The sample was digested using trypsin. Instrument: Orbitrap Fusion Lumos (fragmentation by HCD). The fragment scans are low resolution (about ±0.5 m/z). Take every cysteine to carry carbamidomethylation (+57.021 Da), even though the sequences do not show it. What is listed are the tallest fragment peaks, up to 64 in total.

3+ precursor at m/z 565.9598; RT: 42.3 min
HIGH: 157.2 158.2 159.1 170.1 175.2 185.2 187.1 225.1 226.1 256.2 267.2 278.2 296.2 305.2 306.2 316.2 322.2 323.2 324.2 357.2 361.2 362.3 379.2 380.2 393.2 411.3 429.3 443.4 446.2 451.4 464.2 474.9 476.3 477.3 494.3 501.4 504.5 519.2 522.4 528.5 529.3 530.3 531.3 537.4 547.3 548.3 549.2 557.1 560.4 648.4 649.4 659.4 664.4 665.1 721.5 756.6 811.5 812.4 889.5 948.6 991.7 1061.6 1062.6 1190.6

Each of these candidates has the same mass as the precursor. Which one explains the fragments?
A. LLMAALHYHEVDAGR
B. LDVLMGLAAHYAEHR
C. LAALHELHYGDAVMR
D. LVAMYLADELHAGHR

C; LAALHELHYGDAVMR. Ion matches (b and y): 3 for A, 4 for B, 17 for C and 3 for D.

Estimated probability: 0.99
What each peak is:
* 175.2 = y1
* 306.2 = y2
* 476.3 = y4
* 648.4 = y6
* 811.5 = y7
* 948.6 = y8
* 474.9 = y8(2+)
* 1061.6 = y9
* 1190.6 = y10
* 664.4 = y11(2+)
* 756.6 = y13(2+)
* 528.5 = y14(3+)
* 185.2 = b2
* 256.2 = b3
* 157.2 = a2 or y1-H2O
* 296.2 = y5(2+) or b8(3+)
* 443.4 = b8(2+) or y11(3+)
* 560.4 = parent-H2O(3+)
* 477.3 = y4 13C
* 649.4 = y6 13C
* 812.4 = y7 13C
* 1062.6 = y9 13C